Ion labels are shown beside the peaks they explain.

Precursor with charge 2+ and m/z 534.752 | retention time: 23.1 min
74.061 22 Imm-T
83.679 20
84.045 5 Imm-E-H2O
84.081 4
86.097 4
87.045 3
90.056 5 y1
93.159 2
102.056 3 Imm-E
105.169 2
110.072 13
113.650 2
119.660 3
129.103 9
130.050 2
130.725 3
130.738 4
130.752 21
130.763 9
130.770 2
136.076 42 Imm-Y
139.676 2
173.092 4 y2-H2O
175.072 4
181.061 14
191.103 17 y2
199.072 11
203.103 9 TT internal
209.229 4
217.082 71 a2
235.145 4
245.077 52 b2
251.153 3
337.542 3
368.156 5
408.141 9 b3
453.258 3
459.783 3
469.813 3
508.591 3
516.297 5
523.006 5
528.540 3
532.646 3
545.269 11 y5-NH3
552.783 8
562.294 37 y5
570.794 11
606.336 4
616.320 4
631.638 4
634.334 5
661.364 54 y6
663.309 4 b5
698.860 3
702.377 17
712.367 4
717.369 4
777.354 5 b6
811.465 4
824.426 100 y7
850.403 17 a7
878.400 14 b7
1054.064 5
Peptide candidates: {"DEYVRNTTA": "very strong"}
Mods: none
Matched intensity: 66%
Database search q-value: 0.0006
Protein: Splicing factor 3B subunit 1 (SF3B1, O75533)
Stretches of unproven order: D1-E2

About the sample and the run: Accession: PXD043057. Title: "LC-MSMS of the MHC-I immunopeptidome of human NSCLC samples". Origin (species): Homo sapiens. Protease digestion: not performed. Acquisition instrument: orbitrap.